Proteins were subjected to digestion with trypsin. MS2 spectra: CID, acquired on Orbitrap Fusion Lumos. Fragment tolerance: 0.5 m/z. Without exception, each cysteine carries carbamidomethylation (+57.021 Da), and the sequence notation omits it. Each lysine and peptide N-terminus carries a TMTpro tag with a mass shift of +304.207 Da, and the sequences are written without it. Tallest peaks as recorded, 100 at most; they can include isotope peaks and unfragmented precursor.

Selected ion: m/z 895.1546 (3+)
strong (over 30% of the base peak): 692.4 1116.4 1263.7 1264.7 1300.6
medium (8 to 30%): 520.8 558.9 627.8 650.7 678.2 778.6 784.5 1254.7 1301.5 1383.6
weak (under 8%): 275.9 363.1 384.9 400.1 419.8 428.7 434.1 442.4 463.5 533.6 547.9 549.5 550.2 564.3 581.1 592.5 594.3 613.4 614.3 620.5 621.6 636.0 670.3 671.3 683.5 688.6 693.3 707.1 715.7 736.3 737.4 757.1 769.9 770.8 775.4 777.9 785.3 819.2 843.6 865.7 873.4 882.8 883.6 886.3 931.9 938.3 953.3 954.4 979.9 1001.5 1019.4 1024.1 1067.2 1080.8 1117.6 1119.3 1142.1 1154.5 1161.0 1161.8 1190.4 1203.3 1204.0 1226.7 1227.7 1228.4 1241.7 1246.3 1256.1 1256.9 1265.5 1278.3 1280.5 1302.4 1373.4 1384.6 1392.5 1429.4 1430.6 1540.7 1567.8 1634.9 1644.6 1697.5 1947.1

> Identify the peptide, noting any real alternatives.
1) KTSNSQEPSPQLASSVASTR (prob. 99%)

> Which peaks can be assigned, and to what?
y(3) (363.1) | y(4) (434.1) | y(6) (620.5) | y(8) (778.6) | y(10) (1019.4) | y(11) (1116.4) | y(11)++ (558.9) | y(13) (1300.6) | y(13)++ (650.7) | y(16) (1644.6) | b(1) (737.4) | b(2)++ (419.8) | b(4)++ (520.8) | b(6) (1254.7) | b(6)++ (627.8) | b(7) (1383.6) | b(7)++ (692.4) | b(9) (1567.8) | b(9)++ (784.5) | y(9)-H2O (873.4) | y(6) iso1 (621.6) | y(13) iso1 (1301.5) | b(7) iso1 (1384.6)